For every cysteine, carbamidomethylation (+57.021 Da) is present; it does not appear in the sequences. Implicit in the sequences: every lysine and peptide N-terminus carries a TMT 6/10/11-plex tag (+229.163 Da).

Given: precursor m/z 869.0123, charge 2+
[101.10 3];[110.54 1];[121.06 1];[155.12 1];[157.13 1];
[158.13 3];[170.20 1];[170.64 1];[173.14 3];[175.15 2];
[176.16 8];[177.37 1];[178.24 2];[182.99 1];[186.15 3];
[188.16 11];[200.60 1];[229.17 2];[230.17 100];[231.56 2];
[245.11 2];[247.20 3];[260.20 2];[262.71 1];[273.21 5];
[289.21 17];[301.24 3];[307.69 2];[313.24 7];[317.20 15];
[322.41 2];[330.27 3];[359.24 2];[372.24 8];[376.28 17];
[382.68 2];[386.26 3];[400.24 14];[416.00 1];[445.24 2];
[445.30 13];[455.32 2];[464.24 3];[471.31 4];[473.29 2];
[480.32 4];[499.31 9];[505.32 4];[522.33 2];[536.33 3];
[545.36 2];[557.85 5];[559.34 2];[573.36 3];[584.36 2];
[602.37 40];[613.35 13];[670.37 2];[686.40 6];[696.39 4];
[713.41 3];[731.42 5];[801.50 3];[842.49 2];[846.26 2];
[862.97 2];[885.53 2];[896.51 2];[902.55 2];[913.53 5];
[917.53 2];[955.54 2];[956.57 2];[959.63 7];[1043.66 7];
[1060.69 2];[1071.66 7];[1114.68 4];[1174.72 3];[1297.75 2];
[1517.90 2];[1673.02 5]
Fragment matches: {"cleaved tag": 230.17, "a1": 289.21, "b1": 317.20, "y1": 376.28, "b2-CH4SO": 400.24, "b2": 464.24, "y4-H2O²⁺": 471.31, "y4²⁺": 480.32, "b3-CH4SO": 499.31, "y2": 505.32, "y5-NH3²⁺": 522.33, "int(NTK)": 573.36, "y3-H2O": 584.36, "y3": 602.37, "b4-CH4SO": 613.35, "y4": 959.63, "y5": 1060.69, "b6-CH4SO": 1071.66, "y6": 1174.72, "b8-CH4SO": 1297.75}
Top hit: SM[Oxidation]VNTKPEK
Confidence: 99%
PTMs: oxidation on M2 | Elemental formula: C67[13C]12H136N15[15N]3O22S | Mass error: -0.6 ppm | Explained intensity: 59% | Bond coverage: 8 of 8 | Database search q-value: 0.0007 | Protein match: Hsp90 co-chaperone Cdc37 (CDC37, Q16543) | Protein positions: 127-135 | Protein's organism: Homo sapiens

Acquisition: The sample was prepared from Homo sapiens. The study measures time-resolved protein secretion of the hepatocyte cell lines HepG2 and HepaRG after acute-phase stimulation with IL1b or IL6, using short serum-free collection windows over several days. It also tests ADAM and matrix metalloprotease inhibitors, such as TAPI-0, for their effect on cell surface shedding. Samples were multiplexed with TMT labels. Secretomes dried, processed by SP3, digested with trypsin/LysC, TMT-labelled, pooled, high-pH reversed-phase fractionated into 8 fractions; nanoLC C18 50 cm, DDA on Q Exactive Plus or Orbitrap Fusion Lumos. Sample details: material: secretome (cell culture supernatant). Protein cleavage by trypsin.